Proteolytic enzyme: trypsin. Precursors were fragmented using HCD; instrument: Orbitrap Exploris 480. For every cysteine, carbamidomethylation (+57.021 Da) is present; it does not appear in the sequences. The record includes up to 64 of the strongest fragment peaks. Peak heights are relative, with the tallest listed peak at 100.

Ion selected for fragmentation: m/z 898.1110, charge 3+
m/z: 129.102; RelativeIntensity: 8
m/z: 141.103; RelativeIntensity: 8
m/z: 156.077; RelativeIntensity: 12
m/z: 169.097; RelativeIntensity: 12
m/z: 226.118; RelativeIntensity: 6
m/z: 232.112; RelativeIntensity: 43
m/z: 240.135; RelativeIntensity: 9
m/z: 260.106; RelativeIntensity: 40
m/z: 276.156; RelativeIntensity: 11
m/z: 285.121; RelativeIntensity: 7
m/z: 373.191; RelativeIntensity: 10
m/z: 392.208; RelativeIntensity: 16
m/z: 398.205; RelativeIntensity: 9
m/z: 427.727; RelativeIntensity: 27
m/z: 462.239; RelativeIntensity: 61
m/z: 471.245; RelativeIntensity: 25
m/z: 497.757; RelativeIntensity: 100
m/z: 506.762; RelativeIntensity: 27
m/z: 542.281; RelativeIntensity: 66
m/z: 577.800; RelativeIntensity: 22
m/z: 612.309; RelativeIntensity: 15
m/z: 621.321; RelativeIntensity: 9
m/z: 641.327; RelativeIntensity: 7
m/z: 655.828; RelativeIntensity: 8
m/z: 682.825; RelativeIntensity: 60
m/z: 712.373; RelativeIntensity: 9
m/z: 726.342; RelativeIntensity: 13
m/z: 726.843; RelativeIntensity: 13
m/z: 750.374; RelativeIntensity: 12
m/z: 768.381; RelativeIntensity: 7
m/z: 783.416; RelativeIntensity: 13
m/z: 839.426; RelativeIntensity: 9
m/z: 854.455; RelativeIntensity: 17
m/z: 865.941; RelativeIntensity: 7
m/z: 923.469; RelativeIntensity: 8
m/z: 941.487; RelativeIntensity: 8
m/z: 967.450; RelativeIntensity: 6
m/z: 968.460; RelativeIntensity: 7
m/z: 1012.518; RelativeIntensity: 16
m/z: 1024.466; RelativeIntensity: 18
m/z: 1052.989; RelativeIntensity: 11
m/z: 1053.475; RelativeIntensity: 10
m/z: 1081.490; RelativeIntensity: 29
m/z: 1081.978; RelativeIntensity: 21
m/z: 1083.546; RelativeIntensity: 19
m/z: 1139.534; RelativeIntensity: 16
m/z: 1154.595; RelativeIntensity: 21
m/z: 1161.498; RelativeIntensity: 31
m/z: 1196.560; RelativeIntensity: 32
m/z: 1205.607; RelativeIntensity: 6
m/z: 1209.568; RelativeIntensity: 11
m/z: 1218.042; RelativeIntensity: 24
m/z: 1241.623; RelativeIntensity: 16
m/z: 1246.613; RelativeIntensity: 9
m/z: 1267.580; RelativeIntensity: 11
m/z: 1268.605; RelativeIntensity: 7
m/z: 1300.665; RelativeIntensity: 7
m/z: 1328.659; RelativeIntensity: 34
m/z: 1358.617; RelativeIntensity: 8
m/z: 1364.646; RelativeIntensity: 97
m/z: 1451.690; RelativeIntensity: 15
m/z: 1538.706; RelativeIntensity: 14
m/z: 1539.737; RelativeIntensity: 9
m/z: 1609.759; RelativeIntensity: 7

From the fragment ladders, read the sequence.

Precursor: m/z 898.1110; charge: 3+; neutral mass: 2691.311 Da.

For the y series, read from the C-terminus and start from water plus a proton (19.018):
y1 156.077: +137.059 = H
y2 285.121: +129.044 = E
y3 398.205: +113.084 = L/I
y(n) 768.381: +370.176 = a gap (residues unknown)
y(n) 839.426: +71.045 = A
y(n) 968.460: +129.034 = E
y(n) 1139.534: +171.074 = possibly G + N (order not shown)
y(n) 1196.560: +57.026 = G
y(n) 1267.580: +71.020 = A
y(n) 1364.646: +97.066 = P
y(n) 1451.690: +87.044 = S
y(n) 1538.706: +87.016 = S
y(n) 1609.759: +71.053 = A
Remainder from the last y ion to MH+: 1082.56 = a gap (residues unknown)

b series, N-terminal end first, starting from the mass of a proton (1.007):
b(n) 712.373: +711.366 = a gap (residues unknown)
b(n) 783.416: +71.043 = A
b(n) 854.455: +71.039 = A
b(n) 941.487: +87.032 = S
b(n) 1012.518: +71.031 = A
b(n) 1083.546: +71.028 = A
b(n) 1154.595: +71.049 = A
b(n) 1241.623: +87.028 = S
b(n) 1328.659: +87.036 = S

Sequence with mass gaps: {711.366}AASAAASSPAG{171.074}EA{370.176}LEH. L stands for leucine or isoleucine, which have the same mass.

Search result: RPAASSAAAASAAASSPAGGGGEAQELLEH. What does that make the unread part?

711.366 = RPAASSAA (calculated 711.366)
171.074 = GGG (calculated 171.064)
370.176 = QEL (calculated 370.185)
Its calculated mass is 2691.285 Da, and the precursor gives 2691.311.

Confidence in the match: 90%
Peak identities: {"y(1) +H": 156.077, "y(2) +E": 285.121, "y(3) +L": 398.205, "y(6) +QEL": 768.381, "y(7) +A": 839.426, "y(8) +E": 968.460, "y(11) +GGG": 1139.534, "y(12) +G": 1196.560, "y(13) +A": 1267.580, "y(14) +P": 1364.646, "y(14)^2+": 682.825, "y(15) +S": 1451.690, "y(15)^2+": 726.342, "y(16) +S": 1538.706, "y(17) +A": 1609.759, "y(29)^2+": 1268.605, "b(8)": 712.373, "b(9) +A": 783.416, "b(9)^2+": 392.208, "b(10) +A": 854.455, "b(10)^2+": 427.727, "b(11) +S": 941.487, "b(11)^2+": 471.245, "b(12) +A": 1012.518, "b(12)^2+": 506.762, "b(13) +A": 1083.546, "b(13)^2+": 542.281, "b(14) +A": 1154.595, "b(14)^2+": 577.800, "b(15) +S": 1241.623, "b(15)^2+": 621.321, "b(16) +S": 1328.659, "y(6)-H2O": 750.374, "y(24)-H2O^2+": 1052.989, "b(11)-H2O": 923.469, "b(11)-H2O^2+": 462.239, "b(12)-H2O^2+": 497.757, "b(15)-H2O^2+": 612.309, "b(16)-H2O^2+": 655.828, "a(16)": 1300.665, "int. PA-CO": 141.103, "int. PA": 169.097, "int. PAG": 226.118, "int. PAA": 240.135, "y(15)^2+ M+1": 726.843}